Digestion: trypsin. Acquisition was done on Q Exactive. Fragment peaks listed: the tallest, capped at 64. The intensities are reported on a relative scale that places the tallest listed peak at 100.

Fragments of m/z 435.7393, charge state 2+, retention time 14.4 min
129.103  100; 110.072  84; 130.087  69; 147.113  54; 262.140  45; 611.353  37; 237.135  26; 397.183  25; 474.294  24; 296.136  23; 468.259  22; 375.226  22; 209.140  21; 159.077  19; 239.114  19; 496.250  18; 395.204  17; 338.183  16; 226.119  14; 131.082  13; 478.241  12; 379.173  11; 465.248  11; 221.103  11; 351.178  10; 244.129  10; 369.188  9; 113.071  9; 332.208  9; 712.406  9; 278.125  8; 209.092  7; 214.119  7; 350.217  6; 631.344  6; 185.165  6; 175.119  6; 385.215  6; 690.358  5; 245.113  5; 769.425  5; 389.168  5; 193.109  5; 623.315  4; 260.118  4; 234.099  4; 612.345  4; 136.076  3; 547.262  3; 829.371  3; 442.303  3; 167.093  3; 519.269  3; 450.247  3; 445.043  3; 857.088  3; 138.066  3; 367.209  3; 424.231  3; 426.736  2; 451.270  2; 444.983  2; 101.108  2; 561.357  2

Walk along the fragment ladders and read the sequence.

For the precursor at m/z 435.7393 in charge state 2+, the neutral mass is 869.464 Da.

With water plus a proton (19.018) as the starting point, the y ladder from the C-terminus reads:
y1 147.113: +128.095 = K
y2 262.140: +115.027 = D
y3 375.226: +113.086 = L/I
y4 474.294: +99.068 = V
y5 611.353: +137.059 = H
y6 712.406: +101.053 = T
y7 769.425: +57.019 = G
How far from the last y ion to MH+? 101.05 = T

The b ions, taken from the N-terminus, build up from a proton (1.007):
b2 159.077: +158.070 = a gap that may be A + S, or G + T (this step gives no order)
b4 397.183: +238.106 = a gap that may be H + T (this step gives no order)
b5 496.250: +99.067 = V
Final b -> MH+ less water: 356.21 = residues left unassigned

The matched sequence, TGTHVIDK, has a theoretical mass of 869.461 Da. The masses do not tell L from I, so that choice is not read from the ladders.

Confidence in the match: 99%
Peak identities: 129.103 = y1-H2O, 110.072 = imm H, 130.087 = y1-NH3, 147.113 = y1, 262.140 = y2, 611.353 = y5, 237.135 = int(HV), 397.183 = b4, 474.294 = y4, 296.136 = int(GTH), 468.259 = a5, 375.226 = y3, 209.140 = int(HV-CO), 159.077 = b2, 239.114 = int(TH), 496.250 = b5, 395.204 = int(GTHV), 338.183 = int(THV), 131.082 = a2, 478.241 = b5-H2O, 379.173 = b4-H2O, 465.248 = int(HVID), 221.103 = int(TH-H2O), 244.129 = y2-H2O, 369.188 = a4, 712.406 = y6, 278.125 = int(GTH-H2O), 350.217 = int(HVI), 385.215 = y7++, 245.113 = y2-NH3, 769.425 = y7, 426.736 = prec-H2O++, 451.270 = int(THVI), 101.108 = imm K